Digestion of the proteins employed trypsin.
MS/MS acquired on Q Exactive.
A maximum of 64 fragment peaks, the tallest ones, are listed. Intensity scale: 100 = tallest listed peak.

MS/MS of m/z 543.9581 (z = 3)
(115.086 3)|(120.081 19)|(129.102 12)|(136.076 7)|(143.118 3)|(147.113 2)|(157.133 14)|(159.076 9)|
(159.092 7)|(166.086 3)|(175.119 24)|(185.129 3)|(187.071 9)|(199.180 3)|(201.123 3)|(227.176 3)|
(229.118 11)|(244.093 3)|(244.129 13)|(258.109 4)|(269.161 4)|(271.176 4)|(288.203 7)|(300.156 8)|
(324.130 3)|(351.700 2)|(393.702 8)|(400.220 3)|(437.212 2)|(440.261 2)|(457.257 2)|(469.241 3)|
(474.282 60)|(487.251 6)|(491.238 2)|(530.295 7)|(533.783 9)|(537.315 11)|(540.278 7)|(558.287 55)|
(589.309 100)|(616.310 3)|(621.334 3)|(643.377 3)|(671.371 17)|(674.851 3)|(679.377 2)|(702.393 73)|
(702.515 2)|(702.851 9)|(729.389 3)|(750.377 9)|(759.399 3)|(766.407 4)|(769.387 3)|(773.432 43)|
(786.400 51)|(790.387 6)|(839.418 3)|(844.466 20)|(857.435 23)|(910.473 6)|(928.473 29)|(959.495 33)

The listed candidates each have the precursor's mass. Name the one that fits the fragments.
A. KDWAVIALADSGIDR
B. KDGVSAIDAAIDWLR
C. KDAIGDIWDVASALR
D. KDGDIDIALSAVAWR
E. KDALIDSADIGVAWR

B (KDGVSAIDAAIDWLR). Matched b and y fragment ions: 2 for A, 18 for B, 3 for C, 2 for D and 3 for E.

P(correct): 99%
Marked peaks:
y4 589.309
y5 702.393
y3 474.282
b6 558.287
b8 786.400
y6 773.432
y8 959.495
b10 928.473
y1 175.119
b9 857.435
y7 844.466
b7 671.371
internal AI-CO 157.133
b2 244.129
internal ID 229.118
internal DA 187.071
internal SA 159.076
b8(2+) 393.702
internal AID 300.156
y2 288.203
b6-H2O 540.278
Imm-W 159.092
a6 530.295
b5 487.251
internal DAA 258.109
y2-NH3 271.176
a7 643.377
internal AI 185.129
b4 400.220
internal ID-CO 201.123
b5-H2O 469.241
b9-H2O 839.418
y5(2+) 351.700
y3-NH3 457.257